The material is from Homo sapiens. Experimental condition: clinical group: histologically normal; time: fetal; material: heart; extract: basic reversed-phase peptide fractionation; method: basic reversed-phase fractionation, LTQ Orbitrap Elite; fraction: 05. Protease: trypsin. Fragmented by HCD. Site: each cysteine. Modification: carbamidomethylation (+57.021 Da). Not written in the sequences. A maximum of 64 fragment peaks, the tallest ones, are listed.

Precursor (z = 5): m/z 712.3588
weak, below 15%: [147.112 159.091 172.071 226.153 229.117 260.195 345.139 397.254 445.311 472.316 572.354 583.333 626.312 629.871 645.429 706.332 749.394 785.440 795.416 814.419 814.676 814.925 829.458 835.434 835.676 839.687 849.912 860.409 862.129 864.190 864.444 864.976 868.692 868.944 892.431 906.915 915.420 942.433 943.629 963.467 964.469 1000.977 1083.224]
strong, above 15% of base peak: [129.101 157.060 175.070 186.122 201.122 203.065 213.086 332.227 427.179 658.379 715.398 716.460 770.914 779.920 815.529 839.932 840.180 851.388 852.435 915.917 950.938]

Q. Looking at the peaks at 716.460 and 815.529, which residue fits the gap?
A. The gap is 99.069, which matches valine (V), residue mass 99.068.

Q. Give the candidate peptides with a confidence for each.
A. SDTNEWNKNDDRLLQAVENGDAEKVASLLGKK
Assignment confidence: 0.90
Runners-up: none

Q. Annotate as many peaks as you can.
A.
mz,ion
147.112,y1
332.227,y3
445.311,y4
645.429,y6
716.460,y7
815.529,y8
943.629,y9
472.316,y9 2+
572.354,y11 2+
629.871,y12 2+
658.379,y13 2+
715.398,y14 2+
779.920,y15 2+
829.458,y16 2+
864.976,y17 2+
785.440,y22 3+
203.065,b2
851.388,b14 2+
915.420,b15 2+
950.938,b16 2+
129.101,y1-H2O
770.914,y15-H2O 2+
906.915,b15-NH3 2+
942.433,b16-NH3 2+
175.070,a2
172.071,internal NG
186.122,internal GK
201.122,internal SL
229.117,internal VE
345.139,internal TNE
159.091,imm(W)
915.917,b15 2+ isotope

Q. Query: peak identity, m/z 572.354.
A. The peak at m/z 572.354 belongs to y11 2+, i.e. the last 11 residues (AEKVASLLGKK), charge 2+.